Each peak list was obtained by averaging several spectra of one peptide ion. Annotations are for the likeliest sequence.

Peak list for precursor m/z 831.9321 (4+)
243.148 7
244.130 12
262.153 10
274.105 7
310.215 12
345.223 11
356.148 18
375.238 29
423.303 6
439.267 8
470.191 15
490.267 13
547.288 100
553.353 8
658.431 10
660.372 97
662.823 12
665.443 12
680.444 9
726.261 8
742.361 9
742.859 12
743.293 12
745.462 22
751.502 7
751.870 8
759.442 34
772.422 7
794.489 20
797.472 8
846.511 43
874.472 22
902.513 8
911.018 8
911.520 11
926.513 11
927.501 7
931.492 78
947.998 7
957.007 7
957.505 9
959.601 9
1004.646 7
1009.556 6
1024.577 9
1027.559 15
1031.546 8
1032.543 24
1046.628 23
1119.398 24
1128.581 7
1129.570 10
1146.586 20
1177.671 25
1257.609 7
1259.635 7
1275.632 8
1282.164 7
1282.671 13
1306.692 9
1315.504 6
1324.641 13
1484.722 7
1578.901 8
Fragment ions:
  262.153 y2 +SR
  375.238 y3 +L
  490.267 y4 +D
  547.288 y5 +G
  660.372 y6 +I
  759.442 y7 +V
  874.472 y8 +D
  931.492 y9 +G
  1032.543 y10 +T
  1146.586 y11 +N
  1275.632 y12 +E
  797.472 b14++
  1128.581 y11-H2O
  1129.570 y11-NH3
  1257.609 y12-H2O
  742.361 y14-H2O++
  742.859 y14-NH3++
  274.105 TGD internal
  310.215 PVL internal
  356.148 PEE internal
  423.303 PVLL internal
  470.191 PEEN internal
Possible identities:
#1 AKPVLLEPIMK[+45.9877]VEVETPEENTGDVIGDLSR (confidence 0.90)
Modified residues: methylthio (MMTS) blocking on K11
Theoretical neutral mass: 3323.6993 Da
Share of listed intensity explained: 53%
Protein's organism: Escherichia coli

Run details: Source species: Escherichia coli. Fragmentation mode: HCD.